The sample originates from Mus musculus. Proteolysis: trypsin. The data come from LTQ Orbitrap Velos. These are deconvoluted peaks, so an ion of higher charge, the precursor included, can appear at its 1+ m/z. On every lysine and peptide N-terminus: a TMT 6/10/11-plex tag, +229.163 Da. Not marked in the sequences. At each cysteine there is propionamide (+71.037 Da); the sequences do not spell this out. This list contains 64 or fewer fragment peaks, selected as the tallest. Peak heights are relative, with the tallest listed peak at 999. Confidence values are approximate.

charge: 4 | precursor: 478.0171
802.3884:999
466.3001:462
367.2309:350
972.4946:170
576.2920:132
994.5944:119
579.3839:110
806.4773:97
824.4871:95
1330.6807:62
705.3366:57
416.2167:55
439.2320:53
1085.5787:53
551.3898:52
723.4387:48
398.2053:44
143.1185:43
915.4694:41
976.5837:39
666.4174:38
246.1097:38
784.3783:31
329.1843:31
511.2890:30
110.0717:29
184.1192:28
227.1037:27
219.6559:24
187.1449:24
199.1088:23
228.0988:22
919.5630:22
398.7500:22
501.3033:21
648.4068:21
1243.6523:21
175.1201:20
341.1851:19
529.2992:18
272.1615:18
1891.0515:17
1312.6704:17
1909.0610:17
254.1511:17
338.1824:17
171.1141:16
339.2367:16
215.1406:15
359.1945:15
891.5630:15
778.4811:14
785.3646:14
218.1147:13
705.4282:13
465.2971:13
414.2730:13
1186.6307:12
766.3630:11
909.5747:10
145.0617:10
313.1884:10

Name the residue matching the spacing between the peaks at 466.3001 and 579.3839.
They sit 113.0838 apart, and that matches leucine or isoleucine (L/I) (residue mass 113.0841).

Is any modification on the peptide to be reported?
No, there is none to report.

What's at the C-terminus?
R, that is, arginine.

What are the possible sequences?
HVLSGTLGIPEHTYR
ID confidence: 99%
Other contenders: nothing close

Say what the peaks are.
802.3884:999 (y6+)
466.3001:462 (b2+)
367.2309:350 (b1+)
972.4946:170 (y8+)
576.2920:132 (y4+)
994.5944:119 (b8+)
579.3839:110 (b3+)
806.4773:97 (b6-H2O+)
824.4871:95 (b6+)
1330.6807:62 (y12+)
705.3366:57 (y5+)
416.2167:55 (?)
439.2320:53 (y3+)
1085.5787:53 (y9+)
551.3898:52 (a3+)
723.4387:48 (b5+)
398.2053:44 (?)
143.1185:43 (LG-CO internal)
915.4694:41 (y7+)
976.5837:39 (b8-H2O+)
666.4174:38 (b4+)
246.1097:38 (SGT internal)
784.3783:31 (y6-H2O+)
329.1843:31 (GTLG internal)
511.2890:30 (?)
110.0717:29 (H immonium)
184.1192:28 (b1++)
227.1037:27 (PE internal)
219.6559:24 (?)
187.1449:24 (TL-CO internal)
199.1088:23 (PE-CO internal)
228.0988:22 (SGT-H2O internal)
919.5630:22 (b7-H2O+)
398.7500:22 (?)
501.3033:21 (?)
648.4068:21 (b4-H2O+)
1243.6523:21 (y11+)
175.1201:20 (y1+)
341.1851:19 (?)
529.2992:18 (?)
272.1615:18 (GTL internal)
1891.0515:17 (?)
1312.6704:17 (y12-H2O+)
1909.0610:17 (parent+)
254.1511:17 (GTL-H2O internal)
338.1824:17 (y2+)
171.1141:16 (LG internal)
339.2367:16 (a1+)
215.1406:15 (TL internal)
359.1945:15 (LSGT internal)
891.5630:15 (?)
778.4811:14 (?)
785.3646:14 (y6-NH3+)
218.1147:13 (?)
705.4282:13 (b5-H2O+)
465.2971:13 (?)
414.2730:13 (?)
1186.6307:12 (y10+)
766.3630:11 (?)
909.5747:10 (?)
145.0617:10 (SG internal)
313.1884:10 (?)

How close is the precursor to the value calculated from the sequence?
m/z (calc) = 478.0178; error = -1.4 ppm.

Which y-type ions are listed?
y1, y2, y3, y4, y5, y6, y7, y8, y9, y10, y11 and y12.

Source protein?
Thy-1 membrane glycoprotein (Thy1, P01831), residues 62 to 76.

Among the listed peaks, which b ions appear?
b1, b2, b3, b4, b5, b6 and b8.